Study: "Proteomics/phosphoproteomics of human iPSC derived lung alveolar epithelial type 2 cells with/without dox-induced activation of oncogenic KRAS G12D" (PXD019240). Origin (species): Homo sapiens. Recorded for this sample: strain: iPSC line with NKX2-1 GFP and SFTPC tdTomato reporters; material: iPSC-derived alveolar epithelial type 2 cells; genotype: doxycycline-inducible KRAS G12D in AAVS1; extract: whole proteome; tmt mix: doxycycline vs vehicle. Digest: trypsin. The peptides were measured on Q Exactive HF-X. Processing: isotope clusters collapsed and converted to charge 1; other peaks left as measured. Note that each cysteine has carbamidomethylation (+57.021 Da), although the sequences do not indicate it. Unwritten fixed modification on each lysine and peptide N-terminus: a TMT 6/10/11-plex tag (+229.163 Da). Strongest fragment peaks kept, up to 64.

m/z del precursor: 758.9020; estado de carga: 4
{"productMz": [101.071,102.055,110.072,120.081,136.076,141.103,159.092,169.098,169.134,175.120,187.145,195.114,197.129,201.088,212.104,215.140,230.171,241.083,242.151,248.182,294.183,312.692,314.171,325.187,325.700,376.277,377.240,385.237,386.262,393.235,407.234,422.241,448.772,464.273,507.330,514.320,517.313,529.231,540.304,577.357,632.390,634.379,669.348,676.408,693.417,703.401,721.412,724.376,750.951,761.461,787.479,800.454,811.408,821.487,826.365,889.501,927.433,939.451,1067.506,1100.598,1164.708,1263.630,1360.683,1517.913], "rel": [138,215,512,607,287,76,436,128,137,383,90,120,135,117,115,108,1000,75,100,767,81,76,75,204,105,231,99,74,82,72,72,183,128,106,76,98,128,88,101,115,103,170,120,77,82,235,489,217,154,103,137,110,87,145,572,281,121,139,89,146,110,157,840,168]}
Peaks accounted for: whole tag (230.171), y12 (1360.683), immonium F (120.081), y7 (826.365), immonium H (110.072), b5 (721.412), y1 (175.120), b7 (889.501), b5-H2O (703.401), immonium E (102.055), PVQ internal (325.187), QPPV internal (422.241), b4 (634.379), y11 (1263.630), b10-H2O (1100.598), y8 (939.451), immonium Q (101.071), PV-CO internal (169.134), PV internal (197.129), PA internal (169.098), PP internal (195.114), AE internal (201.088), b3 (577.357), b6-H2O (800.454), TL internal (215.140), b2 (464.273), LQ internal (242.151), TL-CO internal (187.145), y9 (1067.506), y4 (529.231), a5 (693.417), PPV internal (294.183), PA-CO internal (141.103), LAE internal (314.171)
Best match: SFLGSPAAGTLAELQPPVQLPAEGCHR
Conf.: probable
Mods: only the fixed ones; Molecular formula: C131[13C]4H215N36[15N]O40S; Calculated monoisotopic mass: 3031.5752 Da; Mass error: +1.2 ppm; Bonds covered: 12 of 26; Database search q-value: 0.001; Order taken from the database: S1-F2, P6-A7, A8-Q15, P17-V18, P21-E23, G24-H26